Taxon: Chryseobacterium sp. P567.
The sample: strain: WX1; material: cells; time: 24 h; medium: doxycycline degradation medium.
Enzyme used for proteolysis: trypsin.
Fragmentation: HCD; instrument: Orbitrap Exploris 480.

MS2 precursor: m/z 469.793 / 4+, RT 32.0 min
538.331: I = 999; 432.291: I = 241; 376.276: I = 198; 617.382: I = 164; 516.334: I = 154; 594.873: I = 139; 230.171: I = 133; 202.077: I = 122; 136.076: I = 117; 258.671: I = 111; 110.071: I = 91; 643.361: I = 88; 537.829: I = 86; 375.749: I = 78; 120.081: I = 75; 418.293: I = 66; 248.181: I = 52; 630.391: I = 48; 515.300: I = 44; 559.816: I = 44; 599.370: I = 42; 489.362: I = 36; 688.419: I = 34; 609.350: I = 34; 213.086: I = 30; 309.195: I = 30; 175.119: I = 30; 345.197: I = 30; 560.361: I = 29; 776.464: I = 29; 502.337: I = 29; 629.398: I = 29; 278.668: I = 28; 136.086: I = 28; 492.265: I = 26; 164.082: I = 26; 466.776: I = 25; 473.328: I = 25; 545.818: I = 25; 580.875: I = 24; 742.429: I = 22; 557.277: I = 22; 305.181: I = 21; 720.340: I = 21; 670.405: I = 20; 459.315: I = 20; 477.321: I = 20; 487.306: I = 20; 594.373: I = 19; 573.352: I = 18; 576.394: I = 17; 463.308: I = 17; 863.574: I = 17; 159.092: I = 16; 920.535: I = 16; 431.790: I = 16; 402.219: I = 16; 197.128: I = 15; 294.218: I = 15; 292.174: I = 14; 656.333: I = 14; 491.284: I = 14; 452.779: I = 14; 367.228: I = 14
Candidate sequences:
- [+229.1629]-K[+229.1629]YLPDLATGT[-18.0106]K[+229.1629] - 0.80
- [+229.1629]-K[+229.1629]YLPDLAT[-18.0106]GTK[+229.1629] - 0.05
- something else - 0.15
The fragments leave the site open.
Peak labels, taking the likeliest candidate: imm. Y = 136.076, internal PD = 213.086, intact tag = 230.171, y3++ = 258.671, b1++ = 294.218, y4++ = 309.195, b2++ = 375.749, y1 = 376.276, b3++ = 432.291, y2 = 459.315, y3 = 516.334, b5++ = 538.331, b6++ = 594.873, y4-H2O = 599.370, y4 = 617.382, b7++ = 630.391, y5-H2O = 670.405, y5 = 688.419, b10-NH3++ = 742.429, b3 = 863.574